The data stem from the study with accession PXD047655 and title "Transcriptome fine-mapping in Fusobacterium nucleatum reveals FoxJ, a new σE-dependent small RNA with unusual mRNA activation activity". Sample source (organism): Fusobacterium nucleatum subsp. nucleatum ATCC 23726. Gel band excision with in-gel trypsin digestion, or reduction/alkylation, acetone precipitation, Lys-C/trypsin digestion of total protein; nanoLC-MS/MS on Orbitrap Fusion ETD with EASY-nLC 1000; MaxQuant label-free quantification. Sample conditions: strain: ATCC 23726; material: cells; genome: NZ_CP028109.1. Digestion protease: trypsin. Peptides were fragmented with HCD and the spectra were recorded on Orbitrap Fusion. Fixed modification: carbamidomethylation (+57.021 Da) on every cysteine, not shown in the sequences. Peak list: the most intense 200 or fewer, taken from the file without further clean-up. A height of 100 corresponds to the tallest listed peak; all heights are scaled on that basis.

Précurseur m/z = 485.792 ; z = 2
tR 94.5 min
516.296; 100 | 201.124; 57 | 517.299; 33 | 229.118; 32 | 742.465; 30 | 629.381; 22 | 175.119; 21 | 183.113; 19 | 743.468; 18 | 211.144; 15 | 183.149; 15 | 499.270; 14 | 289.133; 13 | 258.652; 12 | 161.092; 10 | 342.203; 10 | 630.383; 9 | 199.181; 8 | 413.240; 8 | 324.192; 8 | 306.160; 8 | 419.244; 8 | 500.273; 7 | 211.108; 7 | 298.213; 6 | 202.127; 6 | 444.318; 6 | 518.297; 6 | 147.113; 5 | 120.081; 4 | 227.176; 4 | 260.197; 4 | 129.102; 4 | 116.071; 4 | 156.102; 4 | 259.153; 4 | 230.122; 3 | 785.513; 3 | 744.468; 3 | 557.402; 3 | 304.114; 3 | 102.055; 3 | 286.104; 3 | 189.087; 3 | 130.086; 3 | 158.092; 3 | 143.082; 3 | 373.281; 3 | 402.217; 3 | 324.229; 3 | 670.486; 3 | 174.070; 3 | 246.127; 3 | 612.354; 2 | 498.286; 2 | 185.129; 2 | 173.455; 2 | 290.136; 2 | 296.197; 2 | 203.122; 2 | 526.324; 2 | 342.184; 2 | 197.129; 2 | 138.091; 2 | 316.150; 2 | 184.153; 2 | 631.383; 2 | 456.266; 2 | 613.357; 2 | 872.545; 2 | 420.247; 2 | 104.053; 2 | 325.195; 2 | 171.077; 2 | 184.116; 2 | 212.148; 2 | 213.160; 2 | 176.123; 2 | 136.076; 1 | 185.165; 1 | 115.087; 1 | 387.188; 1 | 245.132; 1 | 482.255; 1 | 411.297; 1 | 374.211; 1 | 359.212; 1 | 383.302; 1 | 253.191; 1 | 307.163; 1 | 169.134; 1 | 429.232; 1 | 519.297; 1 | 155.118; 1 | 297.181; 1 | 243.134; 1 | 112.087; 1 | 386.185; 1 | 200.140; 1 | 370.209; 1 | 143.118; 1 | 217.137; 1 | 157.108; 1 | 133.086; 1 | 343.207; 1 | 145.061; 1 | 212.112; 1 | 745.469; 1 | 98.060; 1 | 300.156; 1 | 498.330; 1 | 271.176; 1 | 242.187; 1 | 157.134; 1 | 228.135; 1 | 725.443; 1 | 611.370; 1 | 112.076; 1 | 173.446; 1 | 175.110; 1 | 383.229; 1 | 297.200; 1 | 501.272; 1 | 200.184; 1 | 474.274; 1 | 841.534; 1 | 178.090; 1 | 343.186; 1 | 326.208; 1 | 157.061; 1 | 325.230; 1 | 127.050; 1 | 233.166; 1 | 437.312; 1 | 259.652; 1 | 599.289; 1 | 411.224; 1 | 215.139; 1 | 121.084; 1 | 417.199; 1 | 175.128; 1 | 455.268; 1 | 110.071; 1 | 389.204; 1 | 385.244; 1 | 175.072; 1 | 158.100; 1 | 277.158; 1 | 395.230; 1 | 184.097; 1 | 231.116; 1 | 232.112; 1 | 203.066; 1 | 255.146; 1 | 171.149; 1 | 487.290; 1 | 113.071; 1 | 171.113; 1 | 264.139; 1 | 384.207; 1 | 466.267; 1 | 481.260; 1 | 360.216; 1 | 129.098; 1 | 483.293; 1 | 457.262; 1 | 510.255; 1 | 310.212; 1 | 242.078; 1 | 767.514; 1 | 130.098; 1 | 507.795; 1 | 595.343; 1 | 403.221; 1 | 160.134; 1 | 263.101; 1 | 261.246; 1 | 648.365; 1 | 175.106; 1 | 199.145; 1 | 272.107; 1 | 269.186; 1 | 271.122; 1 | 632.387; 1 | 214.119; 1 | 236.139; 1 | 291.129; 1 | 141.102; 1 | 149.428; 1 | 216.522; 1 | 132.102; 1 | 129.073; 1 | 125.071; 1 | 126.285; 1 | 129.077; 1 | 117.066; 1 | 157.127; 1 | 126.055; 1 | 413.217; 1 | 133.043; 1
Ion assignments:
y(1)+ 175.119
y(2)+ 306.160
y(3)+ 419.244
y(4)+ 516.296
y(4)++ 258.652
y(5)+ 629.381
y(6)+ 742.465
y(7)+ 841.534
b(2)+ 229.118
b(3)+ 342.203
y(1)-H2O+ 157.108
y(1)-NH3+ 158.092
y(2)-NH3+ 289.133
y(3)-NH3+ 402.217
y(4)-H2O+ 498.286
y(4)-NH3+ 499.270
y(5)-NH3+ 612.354
y(6)-NH3+ 725.443
b(2)-H2O+ 211.108
b(3)-H2O+ 324.192
a(1)+ 102.055
a(2)+ 201.124
int. LP-CO 183.149
int. VL-CO 185.165
int. LL-CO 199.181
int. LP 211.144
int. VL 213.160
int. IM-CO 217.137
int. LL 227.176
int. IM 245.132
int. LLP 324.229
int. PIM 342.184
int. LLPI 437.312
int. LPIM 455.268
imm. M 104.053
imm. R-NH3 112.087
y(1)+ M+1 176.123
int. LP-CO M+1 184.153
int. LL-CO M+1 200.184
a(2)+ M+1 202.127
b(2)-H2O+ M+1 212.112
int. LP M+1 212.148
b(2)+ M+1 230.122
y(4)++ M+1 259.153
y(2)-NH3+ M+1 290.136
y(2)+ M+1 307.163
b(3)-H2O+ M+1 325.195
int. LLP M+1 325.230
int. PIM M+1 343.186
b(3)+ M+1 343.207
y(3)-NH3+ M+1 403.221
y(3)+ M+1 420.247
y(4)-NH3+ M+1 500.273
y(4)-NH3+ M+2 501.272
y(4)+ M+1 517.299
y(5)-NH3+ M+1 613.357
y(5)+ M+1 630.383
y(5)+ M+2 631.383
y(5)+ M+3 632.387
y(6)+ M+1 743.468
y(6)+ M+2 744.468
y(6)+ M+3 745.469
Candidate sequences:
1) EVLLPIMR, probability 0.99
Modifications: none | Molecular formula: C44H79N11O11S | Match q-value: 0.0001 | Protein match: Polyprenyl synthetase (HMPREF0397_1654, D5REL9) | Order not shown by the fragments: none